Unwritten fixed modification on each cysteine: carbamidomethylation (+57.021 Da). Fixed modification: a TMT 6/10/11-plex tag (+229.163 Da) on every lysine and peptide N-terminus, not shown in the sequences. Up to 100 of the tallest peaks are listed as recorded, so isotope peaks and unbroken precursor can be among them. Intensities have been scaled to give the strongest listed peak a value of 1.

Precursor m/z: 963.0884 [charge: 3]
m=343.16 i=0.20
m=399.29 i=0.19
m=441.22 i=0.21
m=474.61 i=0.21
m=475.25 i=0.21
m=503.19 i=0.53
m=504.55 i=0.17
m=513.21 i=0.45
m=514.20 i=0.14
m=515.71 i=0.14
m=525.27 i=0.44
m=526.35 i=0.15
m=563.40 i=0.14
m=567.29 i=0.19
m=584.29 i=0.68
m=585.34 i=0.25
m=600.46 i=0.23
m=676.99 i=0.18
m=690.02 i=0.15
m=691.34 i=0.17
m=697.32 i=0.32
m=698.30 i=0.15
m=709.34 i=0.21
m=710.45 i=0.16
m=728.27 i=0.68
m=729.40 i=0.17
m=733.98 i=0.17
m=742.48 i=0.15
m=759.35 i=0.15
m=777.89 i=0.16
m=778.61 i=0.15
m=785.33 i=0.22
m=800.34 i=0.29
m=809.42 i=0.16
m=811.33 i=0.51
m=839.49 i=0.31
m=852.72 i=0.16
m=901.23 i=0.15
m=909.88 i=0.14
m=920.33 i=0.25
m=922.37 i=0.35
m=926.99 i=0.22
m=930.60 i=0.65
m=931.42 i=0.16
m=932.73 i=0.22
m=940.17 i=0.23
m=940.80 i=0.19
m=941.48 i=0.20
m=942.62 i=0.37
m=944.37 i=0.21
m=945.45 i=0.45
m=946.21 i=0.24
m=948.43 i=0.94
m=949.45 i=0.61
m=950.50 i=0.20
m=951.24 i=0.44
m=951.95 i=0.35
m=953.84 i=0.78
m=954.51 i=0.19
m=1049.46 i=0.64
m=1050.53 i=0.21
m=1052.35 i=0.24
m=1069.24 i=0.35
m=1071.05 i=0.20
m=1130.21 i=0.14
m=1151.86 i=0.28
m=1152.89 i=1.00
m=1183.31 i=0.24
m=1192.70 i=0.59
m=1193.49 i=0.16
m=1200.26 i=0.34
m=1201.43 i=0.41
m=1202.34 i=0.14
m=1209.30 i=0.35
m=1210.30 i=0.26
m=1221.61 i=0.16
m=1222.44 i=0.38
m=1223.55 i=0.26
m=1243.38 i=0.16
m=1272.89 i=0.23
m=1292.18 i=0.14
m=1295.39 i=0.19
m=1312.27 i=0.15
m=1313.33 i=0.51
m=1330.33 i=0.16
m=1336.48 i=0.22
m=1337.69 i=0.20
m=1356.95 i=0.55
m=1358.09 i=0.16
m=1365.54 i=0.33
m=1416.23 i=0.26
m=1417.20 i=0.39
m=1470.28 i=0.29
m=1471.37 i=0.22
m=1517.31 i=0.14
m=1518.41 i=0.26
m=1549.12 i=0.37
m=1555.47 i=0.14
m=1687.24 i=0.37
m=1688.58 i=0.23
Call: ICPQGYTCCTSEMEENLANHSR selected as M+1 (85%)
Mods: only the fixed ones | Molecular formula: C113[13C]4H185N34[15N]O42S4 | Bonds covered: 15 of 21 | From protein: Glypican-1 (Gpc1, Q9QZF2) | Precursor neutral mass: 2886.243 Da (M+1 peak)
Assignments:
948.43	b6
728.27	b4
584.29	y5
1049.46	b7
949.45	b6+i
1192.70	y20²⁺
1356.95	b21²⁺
503.19	b2
811.33	y7
1313.33	b20²⁺
513.21	y4
1069.24	y9
697.32	y6
839.49	y14²⁺
1151.86	b17²⁺
585.34	y5+i
1052.35	y9-NH3
1272.89	y21²⁺
785.33	b5
1050.53	b7+i
475.25	a2
343.16	b1
729.40	b4+i
759.35	y13²⁺
698.30	y6+i
514.20	y4+i

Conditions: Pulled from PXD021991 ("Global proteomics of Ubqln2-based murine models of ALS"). Species in the dataset: Homo sapiens and Mus musculus. Conditions of this sample: material: hippocampus; tmt channels: Ubqln2 knockout and wild type littermates mixed; method: TMT10-plex SPS-MS3, Orbitrap Fusion; fraction: 1. Enzymatic digestion was performed using trypsin. Peptide fragmentation: CID. Fragment tolerance: 0.5 m/z.